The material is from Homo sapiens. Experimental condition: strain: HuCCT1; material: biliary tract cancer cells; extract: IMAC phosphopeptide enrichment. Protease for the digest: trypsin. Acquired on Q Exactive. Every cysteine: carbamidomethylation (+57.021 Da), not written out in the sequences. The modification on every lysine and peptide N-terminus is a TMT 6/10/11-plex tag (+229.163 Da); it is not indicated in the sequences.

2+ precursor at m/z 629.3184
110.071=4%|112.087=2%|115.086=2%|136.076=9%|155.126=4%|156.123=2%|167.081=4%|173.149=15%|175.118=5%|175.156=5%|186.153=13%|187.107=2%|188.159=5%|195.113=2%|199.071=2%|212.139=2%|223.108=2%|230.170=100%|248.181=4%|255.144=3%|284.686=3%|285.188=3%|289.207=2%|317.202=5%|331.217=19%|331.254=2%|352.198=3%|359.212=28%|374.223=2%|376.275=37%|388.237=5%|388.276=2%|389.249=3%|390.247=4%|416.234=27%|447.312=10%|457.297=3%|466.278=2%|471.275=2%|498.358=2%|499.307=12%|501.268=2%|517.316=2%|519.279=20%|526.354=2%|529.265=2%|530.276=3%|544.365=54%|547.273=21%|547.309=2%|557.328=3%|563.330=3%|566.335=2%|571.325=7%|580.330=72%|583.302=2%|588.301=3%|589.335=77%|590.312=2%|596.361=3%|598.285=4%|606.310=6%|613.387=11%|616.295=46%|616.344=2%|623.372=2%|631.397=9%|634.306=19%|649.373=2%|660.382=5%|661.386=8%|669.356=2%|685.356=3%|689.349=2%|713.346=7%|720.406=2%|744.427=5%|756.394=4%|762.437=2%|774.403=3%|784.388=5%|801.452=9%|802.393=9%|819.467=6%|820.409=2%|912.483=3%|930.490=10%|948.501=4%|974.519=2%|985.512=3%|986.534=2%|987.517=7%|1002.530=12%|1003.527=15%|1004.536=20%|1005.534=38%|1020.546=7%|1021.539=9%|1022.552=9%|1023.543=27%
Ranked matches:
1. EGMS[Phospho]PAK (prob. 99%)
Mods: phosphorylation on S4 | Mass error: -1.5 ppm | Intensity explained: 49% | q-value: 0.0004 | Source protein: Serine/threonine-protein kinase PRP4 homolog (PRP4K, Q13523) | Organism: Homo sapiens | Precursor neutral mass: 1256.622 Da | Order not fixed by the main ion series: none
Explained peaks: [(230.170, "whole tag"), (331.217, "a1"), (359.212, "b1"), (376.275, "y1"), (388.237, "a2"), (416.234, "b2"), (447.312, "y2"), (519.279, "a3"), (526.354, "y3-H2O"), (529.265, "b3-H2O"), (544.365, "y3"), (547.273, "b3"), (580.330, "precursor-H3PO4++"), (613.387, "y4-H3PO4"), (616.295, "b4-H3PO4"), (713.346, "b5-H3PO4"), (744.427, "y5-H3PO4"), (784.388, "b6-H3PO4"), (801.452, "y6-H3PO4")]